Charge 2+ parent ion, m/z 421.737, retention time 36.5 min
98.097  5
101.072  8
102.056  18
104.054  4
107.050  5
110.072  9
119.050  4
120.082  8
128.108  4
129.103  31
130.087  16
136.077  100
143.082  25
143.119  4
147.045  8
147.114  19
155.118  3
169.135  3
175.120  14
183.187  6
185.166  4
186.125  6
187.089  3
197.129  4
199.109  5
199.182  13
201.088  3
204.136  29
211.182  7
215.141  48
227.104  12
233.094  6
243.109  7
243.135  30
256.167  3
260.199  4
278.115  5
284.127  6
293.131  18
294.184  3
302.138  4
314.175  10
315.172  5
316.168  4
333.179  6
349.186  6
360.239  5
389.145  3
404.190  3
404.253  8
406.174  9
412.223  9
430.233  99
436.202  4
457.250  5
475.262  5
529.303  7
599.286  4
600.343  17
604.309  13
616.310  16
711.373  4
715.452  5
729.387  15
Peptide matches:
  LEAVPEGK, 99%
PTMs: none | Formula: C37H63N9O13 | Calculated monoisotopic mass: 841.4545 Da | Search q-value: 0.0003 | Source protein: Asparagine--tRNA ligase, cytoplasmic (A0A8R2AHG8) | Location: 191-198 | Measured neutral mass: 841.459 Da | Residues the ladder does not order: none
Annotation: y1 +K 147.114; y2 +G 204.136; y3 +E 333.179; y4 +P 430.233; y5 +V 529.303; y6 +A 600.343; y7 +E 729.387; b2 +LE 243.135; b3 +A 314.175; y1-H2O 129.103; y1-NH3 130.087; y2-H2O 186.125; y3-H2O 315.172; y4-H2O 412.223; y7-H2O 711.373; a2 215.141; int. VP-CO 169.135; int. VP 197.129; int. PE-CO 199.109; int. EA 201.088; int. PE 227.104; int. PEG 284.127; imm. E 102.056

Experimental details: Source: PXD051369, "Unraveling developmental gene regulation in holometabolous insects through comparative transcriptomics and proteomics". The sample originates from Bombyx mori. Sample details: material: whole animal; time: egg, freshly laid (white); stage: egg. Digested with trypsin. Acquisition details: instrument Orbitrap Exploris 480, fragmentation HCD.